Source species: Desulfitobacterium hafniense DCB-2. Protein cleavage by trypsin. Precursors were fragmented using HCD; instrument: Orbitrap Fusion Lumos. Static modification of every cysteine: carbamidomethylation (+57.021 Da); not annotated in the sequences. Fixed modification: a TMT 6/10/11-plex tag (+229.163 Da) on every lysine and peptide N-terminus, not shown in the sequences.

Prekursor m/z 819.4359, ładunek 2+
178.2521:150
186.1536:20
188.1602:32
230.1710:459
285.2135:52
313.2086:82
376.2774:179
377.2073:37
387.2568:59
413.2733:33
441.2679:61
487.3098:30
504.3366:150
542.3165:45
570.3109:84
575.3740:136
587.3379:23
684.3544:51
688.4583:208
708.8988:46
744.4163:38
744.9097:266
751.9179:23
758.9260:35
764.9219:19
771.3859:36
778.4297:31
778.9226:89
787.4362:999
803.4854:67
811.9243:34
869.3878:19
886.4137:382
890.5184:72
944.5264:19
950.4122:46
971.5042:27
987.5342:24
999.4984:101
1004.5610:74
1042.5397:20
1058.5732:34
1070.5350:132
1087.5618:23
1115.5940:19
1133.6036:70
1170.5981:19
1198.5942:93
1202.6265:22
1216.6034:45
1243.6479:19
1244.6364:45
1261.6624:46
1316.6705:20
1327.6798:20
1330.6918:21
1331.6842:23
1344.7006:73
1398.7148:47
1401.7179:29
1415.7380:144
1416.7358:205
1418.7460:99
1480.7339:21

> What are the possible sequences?
M(ox)QENSDLAQK
Estimated probability: 99%

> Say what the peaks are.
tag ion (230.1710), y1 (376.2774), b1 (377.2073), b2-CH4SO (441.2679), y2-NH3 (487.3098), y2 (504.3366), b3-CH4SO (570.3109), y3 (575.3740), b4-CH4SO (684.3544), y4 (688.4583), b5-CH4SO (771.3859), p-CH4SO^2+ (787.4362), y5 (803.4854), b6-CH4SO (886.4137), y6 (890.5184), b6 (950.4122), y7-NH3 (987.5342), b7-CH4SO (999.4984), y7 (1004.5610), b8-CH4SO (1070.5350), y8-H2O (1115.5940), y8 (1133.6036), b9-CH4SO (1198.5942), y9-H2O (1243.6479), y9-NH3 (1244.6364), y9 (1261.6624)